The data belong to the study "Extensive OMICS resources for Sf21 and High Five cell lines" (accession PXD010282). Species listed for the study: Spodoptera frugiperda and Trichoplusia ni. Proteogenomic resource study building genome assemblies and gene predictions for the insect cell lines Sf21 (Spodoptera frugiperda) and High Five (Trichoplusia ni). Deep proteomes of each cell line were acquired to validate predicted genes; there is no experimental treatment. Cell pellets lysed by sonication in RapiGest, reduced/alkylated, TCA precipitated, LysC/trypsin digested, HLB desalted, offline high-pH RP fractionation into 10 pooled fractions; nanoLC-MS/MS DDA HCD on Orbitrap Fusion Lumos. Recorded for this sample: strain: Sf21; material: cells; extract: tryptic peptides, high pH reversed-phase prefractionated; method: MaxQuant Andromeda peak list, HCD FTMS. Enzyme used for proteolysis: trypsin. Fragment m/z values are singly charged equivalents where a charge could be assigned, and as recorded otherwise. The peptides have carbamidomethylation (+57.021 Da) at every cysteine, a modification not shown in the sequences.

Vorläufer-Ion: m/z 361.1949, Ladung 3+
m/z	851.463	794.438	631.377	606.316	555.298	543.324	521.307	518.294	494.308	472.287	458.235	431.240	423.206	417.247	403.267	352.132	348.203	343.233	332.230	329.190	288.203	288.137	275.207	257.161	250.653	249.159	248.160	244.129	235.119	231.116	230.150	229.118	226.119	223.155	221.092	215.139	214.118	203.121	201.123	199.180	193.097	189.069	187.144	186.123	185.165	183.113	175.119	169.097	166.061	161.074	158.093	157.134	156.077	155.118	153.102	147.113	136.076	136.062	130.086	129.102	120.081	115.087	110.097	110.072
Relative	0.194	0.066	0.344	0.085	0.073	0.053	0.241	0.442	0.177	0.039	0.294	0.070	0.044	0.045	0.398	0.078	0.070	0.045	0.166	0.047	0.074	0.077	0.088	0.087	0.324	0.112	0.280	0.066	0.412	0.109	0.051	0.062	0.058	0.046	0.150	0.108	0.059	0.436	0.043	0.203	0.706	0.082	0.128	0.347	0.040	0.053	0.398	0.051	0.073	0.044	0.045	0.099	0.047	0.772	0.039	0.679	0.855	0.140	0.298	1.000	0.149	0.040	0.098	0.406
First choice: VMGYIDAGKK
Assignment confidence: 0.99
Modified residues: none; Elemental formula: C48H80N12O14S; Monoisotopic mass: 1080.5638 Da; Intensity explained: 43%; Measured neutral mass: 1080.563 Da; Stretches of unproven order: V1-M2
Peak identities: y1-H2O = 129.102 | y1-NH3 = 130.086 | Y immonium = 136.076 | y1 = 147.113 | a2 = 203.121 | b2 = 231.116 | int. AGK = 257.161 | y2 = 275.207 | b3 = 288.137 | y3 = 332.230 | int. MGY = 352.132 | y4 = 403.267 | y5 = 518.294 | y6 = 631.377 | y7 = 794.438 | y8 = 851.463